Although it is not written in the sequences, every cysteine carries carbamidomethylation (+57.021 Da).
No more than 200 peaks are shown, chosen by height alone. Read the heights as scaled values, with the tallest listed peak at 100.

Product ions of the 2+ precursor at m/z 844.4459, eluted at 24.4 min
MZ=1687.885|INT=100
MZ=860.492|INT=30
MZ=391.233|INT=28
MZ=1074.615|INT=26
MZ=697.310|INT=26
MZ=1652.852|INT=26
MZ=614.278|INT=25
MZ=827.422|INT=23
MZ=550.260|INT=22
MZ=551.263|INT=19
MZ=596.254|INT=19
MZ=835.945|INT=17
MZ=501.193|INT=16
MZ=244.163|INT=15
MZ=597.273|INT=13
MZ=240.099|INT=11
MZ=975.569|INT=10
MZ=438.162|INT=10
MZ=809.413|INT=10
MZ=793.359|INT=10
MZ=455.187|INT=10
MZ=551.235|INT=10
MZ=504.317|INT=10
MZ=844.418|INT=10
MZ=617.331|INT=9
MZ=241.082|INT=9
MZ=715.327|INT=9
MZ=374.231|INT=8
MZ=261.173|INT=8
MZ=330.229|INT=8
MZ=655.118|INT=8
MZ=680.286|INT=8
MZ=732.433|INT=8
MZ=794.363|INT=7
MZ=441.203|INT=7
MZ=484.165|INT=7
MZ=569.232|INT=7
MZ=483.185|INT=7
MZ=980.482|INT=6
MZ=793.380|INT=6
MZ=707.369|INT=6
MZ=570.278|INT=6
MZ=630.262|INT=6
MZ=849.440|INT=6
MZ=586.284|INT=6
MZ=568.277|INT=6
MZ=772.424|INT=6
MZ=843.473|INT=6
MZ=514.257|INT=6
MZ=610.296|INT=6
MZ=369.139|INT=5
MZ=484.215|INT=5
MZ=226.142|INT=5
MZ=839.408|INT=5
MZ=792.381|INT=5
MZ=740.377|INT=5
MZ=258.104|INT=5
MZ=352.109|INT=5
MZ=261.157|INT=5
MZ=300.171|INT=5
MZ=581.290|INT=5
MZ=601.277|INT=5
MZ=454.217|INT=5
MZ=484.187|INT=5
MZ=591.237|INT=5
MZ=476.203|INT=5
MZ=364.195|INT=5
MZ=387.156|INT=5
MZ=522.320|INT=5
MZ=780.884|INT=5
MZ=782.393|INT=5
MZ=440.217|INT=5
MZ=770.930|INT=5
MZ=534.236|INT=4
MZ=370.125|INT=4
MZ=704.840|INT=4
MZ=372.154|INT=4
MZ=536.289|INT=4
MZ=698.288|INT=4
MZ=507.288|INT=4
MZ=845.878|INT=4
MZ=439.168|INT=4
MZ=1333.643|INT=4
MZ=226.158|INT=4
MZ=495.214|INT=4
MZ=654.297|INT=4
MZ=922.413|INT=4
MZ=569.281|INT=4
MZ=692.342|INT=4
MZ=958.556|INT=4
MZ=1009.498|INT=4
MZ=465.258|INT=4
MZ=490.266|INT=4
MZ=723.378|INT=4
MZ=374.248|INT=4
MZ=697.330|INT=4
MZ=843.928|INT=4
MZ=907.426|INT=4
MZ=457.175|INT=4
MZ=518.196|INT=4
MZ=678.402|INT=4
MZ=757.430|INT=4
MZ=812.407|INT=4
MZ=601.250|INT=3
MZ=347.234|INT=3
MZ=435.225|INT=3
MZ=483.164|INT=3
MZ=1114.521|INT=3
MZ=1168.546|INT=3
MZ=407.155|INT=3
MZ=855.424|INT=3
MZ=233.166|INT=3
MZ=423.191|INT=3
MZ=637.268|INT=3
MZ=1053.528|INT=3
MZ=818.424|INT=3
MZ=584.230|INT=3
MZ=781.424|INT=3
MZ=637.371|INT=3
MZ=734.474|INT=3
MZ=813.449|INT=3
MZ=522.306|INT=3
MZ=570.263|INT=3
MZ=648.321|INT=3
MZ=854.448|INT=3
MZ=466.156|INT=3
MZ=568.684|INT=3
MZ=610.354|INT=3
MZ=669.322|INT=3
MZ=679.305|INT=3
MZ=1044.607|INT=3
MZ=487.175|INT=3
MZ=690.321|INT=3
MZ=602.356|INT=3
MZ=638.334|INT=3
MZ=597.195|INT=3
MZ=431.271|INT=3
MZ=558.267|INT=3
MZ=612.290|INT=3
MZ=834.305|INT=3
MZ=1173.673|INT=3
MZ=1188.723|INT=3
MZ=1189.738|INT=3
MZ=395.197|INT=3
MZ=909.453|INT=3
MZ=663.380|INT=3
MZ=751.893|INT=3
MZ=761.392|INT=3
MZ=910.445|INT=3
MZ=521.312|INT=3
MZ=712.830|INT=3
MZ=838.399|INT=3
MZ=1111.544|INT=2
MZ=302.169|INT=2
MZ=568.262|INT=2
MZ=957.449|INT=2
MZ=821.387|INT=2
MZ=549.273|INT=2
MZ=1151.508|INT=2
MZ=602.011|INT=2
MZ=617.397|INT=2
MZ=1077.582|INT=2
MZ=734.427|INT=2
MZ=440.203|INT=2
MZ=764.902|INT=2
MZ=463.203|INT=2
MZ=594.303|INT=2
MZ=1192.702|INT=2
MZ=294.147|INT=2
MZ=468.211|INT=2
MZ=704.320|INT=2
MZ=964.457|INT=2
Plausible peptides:
#1 EQENITIQDLLFPK	99%
Modifications: none | Molecular formula: C76H122N18O25 | Precursor mass error: -3.3 ppm | Matched intensity: 35% | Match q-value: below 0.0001 | Taxon: Saccharomyces cerevisiae | Measured neutral mass: 1686.877 Da
Interpreted peaks: 1687.89 precursor; 860.49 y7; 391.23 y3; 1074.62 y9; 697.31 b6-H2O; 614.28 b5; 835.95 precursor-NH3 2+; 501.19 b4; 244.16 y2; 240.10 b2-H2O; 504.32 y4; 241.08 b2-NH3; 715.33 b6; 732.43 y6; 484.17 b4-NH3; 483.19 b4-H2O; 586.28 a5; 369.14 b3-H2O; 258.10 b2; 387.16 b3; 770.93 y13-H2O 2+; 370.13 b3-NH3; 698.29 b6-NH3; 617.40 y5

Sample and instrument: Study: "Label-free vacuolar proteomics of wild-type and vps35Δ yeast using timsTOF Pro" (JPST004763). The analysed material came from Saccharomyces cerevisiae. Digestion protease: trypsin. The instrument used was timsTOF Pro.